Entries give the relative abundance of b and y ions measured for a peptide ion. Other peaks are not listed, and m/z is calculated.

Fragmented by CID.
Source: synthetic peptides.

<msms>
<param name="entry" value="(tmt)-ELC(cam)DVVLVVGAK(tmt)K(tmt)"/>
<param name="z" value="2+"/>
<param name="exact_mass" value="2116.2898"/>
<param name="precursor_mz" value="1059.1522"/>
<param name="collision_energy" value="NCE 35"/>
<mz>359.213 376.276 472.297 530.368 586.910 632.328 685.979 733.534 743.492 747.354 804.571 823.507 846.423 861.592 871.518 880.049 945.491 960.661 1157.644 1172.813 1256.712 1271.881 1313.734 1370.950 1384.771 1485.977 1646.008 1742.029 1759.092</mz>
<intensity>70 120 100 10 150 100 120 200 20 999 160 30 569 939 160 150 959 779 529 519 300 310 80 360 50 70 80 50 60</intensity>
<assignment>"b_1" "y_1" "b_2" "y_6++" "y_7++" "b_3" "y_9++" "y_2" "y_10++" "b_4" "y_3" "y_11++" "b_5" "y_4" "b_12++" "y_12++" "b_6" "y_5" "b_8" "y_7" "b_9" "y_8" "b_10" "y_9" "b_11" "y_10" "y_11" "b_12" "y_12"</assignment>
</msms>

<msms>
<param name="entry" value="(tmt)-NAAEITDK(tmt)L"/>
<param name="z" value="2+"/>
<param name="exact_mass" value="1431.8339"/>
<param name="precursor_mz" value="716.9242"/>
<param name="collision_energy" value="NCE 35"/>
<mz>344.213 415.250 486.287 489.360 604.387 615.330 651.377 705.434 728.414 818.518 829.462 944.489 947.561 1018.598 1089.635</mz>
<intensity>140 170 140 999 70 360 270 180 130 210 70 879 140 200 140</intensity>
<assignment>"b_1" "b_2" "b_3" "y_2" "y_3" "b_4" "b_8++" "y_4" "b_5" "y_5" "b_6" "b_7" "y_6" "y_7" "y_8"</assignment>
</msms>

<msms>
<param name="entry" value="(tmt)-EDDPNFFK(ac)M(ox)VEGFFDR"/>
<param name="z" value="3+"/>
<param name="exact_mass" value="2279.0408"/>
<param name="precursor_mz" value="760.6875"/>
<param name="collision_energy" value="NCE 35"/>
<mz>290.146 437.214 508.729 584.283 589.267 593.782 632.806 641.304 667.316 706.324 740.850 770.347 800.362 820.379 848.890 869.415 922.424 947.431 995.958 1016.451 1094.499 1264.605 1333.625 1411.640</mz>
<intensity>190 559 210 270 290 100 220 999 60 889 410 749 310 799 130 230 659 250 40 160 210 180 20 170</intensity>
<assignment>"y_2" "y_3" "y_8++" "y_4" "b_3" "y_9++" "b_8++" "y_5" "y_10++" "b_9++" "y_11++" "y_6" "b_5" "b_11++" "b_12++" "y_7" "b_13++" "b_6" "b_14++" "y_8" "b_7" "b_8" "y_10" "b_9"</assignment>
</msms>

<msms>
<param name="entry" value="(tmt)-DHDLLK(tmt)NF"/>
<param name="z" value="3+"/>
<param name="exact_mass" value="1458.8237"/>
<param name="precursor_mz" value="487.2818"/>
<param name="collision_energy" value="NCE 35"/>
<mz>241.632 280.129 299.145 345.197 355.687 375.739 412.229 432.281 482.256 590.858 597.283 637.387 647.880 710.367 750.471</mz>
<intensity>20 50 190 20 320 20 80 999 20 270 140 170 50 50 80</intensity>
<assignment>"b_2++" "y_2" "b_3++" "b_1" "b_4++" "y_4++" "b_5++" "y_5++" "b_2" "b_6++" "b_3" "y_3" "b_7++" "b_4" "y_4"</assignment>
</msms>

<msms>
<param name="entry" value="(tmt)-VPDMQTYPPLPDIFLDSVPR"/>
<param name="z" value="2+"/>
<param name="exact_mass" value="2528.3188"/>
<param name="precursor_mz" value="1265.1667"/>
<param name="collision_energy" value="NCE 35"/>
<mz>458.272 541.318 573.299 672.359 686.383 733.406 800.417 814.938 833.452 901.465 946.536 1061.563 1064.528 1101.051 1158.615 1161.581 1271.699 1368.752 1371.718 1465.805 1583.798 1628.868 1729.916 1989.015</mz>
<intensity>110 250 20 50 20 40 70 20 50 150 260 10 490 40 190 30 20 110 90 999 90 100 60 180</intensity>
<assignment>"y_4" "b_3" "y_5" "b_4" "y_6" "y_13++" "b_5" "y_14++" "y_7" "b_6" "y_8" "y_9" "b_7" "y_19++" "y_10" "b_8" "y_11" "y_12" "b_10" "y_13" "b_12" "y_14" "y_15" "y_17"</assignment>
</msms>

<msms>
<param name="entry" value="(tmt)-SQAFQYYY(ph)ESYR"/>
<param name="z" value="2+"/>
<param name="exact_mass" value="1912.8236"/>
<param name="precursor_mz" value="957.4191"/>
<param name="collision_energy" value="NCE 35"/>
<mz>317.202 338.182 425.214 445.261 516.298 554.257 626.240 663.366 699.774 735.292 791.425 797.287 799.322 960.350 1117.552 1123.413 1251.472 1360.581 1398.540 1469.577 1489.624 1576.656 1739.719</mz>
<intensity>110 80 400 400 470 90 20 649 50 40 999 310 80 50 589 789 50 200 490 410 340 20 150</intensity>
<assignment>"b_1" "y_2" "y_3" "b_2" "b_3" "y_4" "y_8++" "b_4" "y_9++" "y_10++" "b_5" "y_5" "y_11++" "y_6" "b_7" "y_7" "y_8" "b_8" "y_9" "y_10" "b_9" "b_10" "b_11"</assignment>
</msms>

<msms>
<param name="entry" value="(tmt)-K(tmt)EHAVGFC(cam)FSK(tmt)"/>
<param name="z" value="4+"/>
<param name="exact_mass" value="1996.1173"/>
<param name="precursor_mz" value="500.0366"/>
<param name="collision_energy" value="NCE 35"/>
<mz>232.158 305.692 360.890 376.276 385.707 409.913 427.268 462.787 463.308 512.321 540.832 610.376 614.366 694.381 767.916 770.407</mz>
<intensity>20 40 20 170 50 50 10 50 999 120 200 190 240 290 50 10</intensity>
<assignment>"y_2++" "y_3++" "b_6+++" "y_1" "y_4++" "b_7+++" "b_3++" "b_4++" "y_2" "b_5++" "b_6++" "y_3" "b_7++" "b_8++" "b_9++" "y_4"</assignment>
</msms>